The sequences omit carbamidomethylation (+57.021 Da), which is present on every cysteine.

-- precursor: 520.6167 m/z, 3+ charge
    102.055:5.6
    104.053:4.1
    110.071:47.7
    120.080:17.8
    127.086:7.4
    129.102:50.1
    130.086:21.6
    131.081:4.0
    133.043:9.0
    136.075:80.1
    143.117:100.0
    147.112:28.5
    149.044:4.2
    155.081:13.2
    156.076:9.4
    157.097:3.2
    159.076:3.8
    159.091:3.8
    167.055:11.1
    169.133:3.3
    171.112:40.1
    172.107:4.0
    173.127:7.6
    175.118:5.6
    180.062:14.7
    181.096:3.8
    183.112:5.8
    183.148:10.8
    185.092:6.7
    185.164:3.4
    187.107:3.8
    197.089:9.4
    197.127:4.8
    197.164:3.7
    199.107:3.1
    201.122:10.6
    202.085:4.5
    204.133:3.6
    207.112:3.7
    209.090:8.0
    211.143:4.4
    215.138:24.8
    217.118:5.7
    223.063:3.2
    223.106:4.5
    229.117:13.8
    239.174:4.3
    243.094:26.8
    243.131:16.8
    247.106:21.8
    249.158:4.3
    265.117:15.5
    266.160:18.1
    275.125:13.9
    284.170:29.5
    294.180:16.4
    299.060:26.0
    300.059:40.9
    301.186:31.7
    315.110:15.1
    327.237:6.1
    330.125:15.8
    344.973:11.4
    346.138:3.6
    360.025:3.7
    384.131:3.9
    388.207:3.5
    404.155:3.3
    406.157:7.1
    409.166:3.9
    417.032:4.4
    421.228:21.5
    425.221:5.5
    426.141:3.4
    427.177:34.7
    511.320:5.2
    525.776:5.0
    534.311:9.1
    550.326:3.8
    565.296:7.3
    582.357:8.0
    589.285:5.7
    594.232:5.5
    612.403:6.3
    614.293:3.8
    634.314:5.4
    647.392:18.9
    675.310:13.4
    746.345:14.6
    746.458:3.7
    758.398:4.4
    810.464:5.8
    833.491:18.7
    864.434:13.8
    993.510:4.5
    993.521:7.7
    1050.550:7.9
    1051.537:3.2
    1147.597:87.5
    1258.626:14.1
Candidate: GLLEPGCSVLLHHK, near certain, 99%
Chemical formula: C69H114N20O19S
Calculated monoisotopic mass: 1558.8290 Da
Precursor error: -0.5 ppm
Bonds covered: 11 of 13
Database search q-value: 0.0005
Source protein: 26S proteasome regulatory subunit 4 homolog (DASC09_026960, A0AAV5QLB6)
Protein positions: 141-154
Marked peaks: 147.112 y1; 284.170 y2; 421.228 y3; 534.311 y4; 647.392 y5; 746.458 y6; 833.491 y7; 993.521 y8; 1050.550 y9; 525.776 y9 2+; 1147.597 y10; 171.112 b2; 129.102 y1-H2O; 130.086 y1-NH3; 266.160 y2-H2O; 565.296 y10-H2O 2+; 1258.626 y11-H2O; 143.117 a2; 315.110 PGC internal; 388.207 LHH internal; 404.155 GCSV internal; 614.293 PGCSVL internal; 102.055 E immonium; 110.071 H immonium; 133.043 C(cam) immonium

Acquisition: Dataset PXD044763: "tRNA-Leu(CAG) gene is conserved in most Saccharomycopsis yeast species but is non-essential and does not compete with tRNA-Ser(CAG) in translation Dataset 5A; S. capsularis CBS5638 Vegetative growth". The material is from Saccharomycopsis capsularis. The study asks whether the tRNA-Leu(CAG) gene retained in Saccharomycopsis yeasts takes part in translation of CUG codons, which are normally read as serine. This dataset holds proteomics of S. capsularis strain CBS5638 grown vegetatively, with peptide fractions and a whole cell lysate analysed to check whether CUG sites are translated as Ser or Leu. Cells scraped from YPD agar; Preomics iST lysis, LysC/trypsin digestion, with or without iST column fractionation; C18 nanoLC (60 or 180 min gradient) on Q Exactive, data-dependent top-12 HCD. Sample conditions: strain: CBS5638; material: cells; time: 3 days (vegetative growth); medium: YPD agar. Peptides were produced with trypsin as the protease. Instrument used: Q Exactive. Fragments with a clear isotope pattern were recalculated as singly charged ions.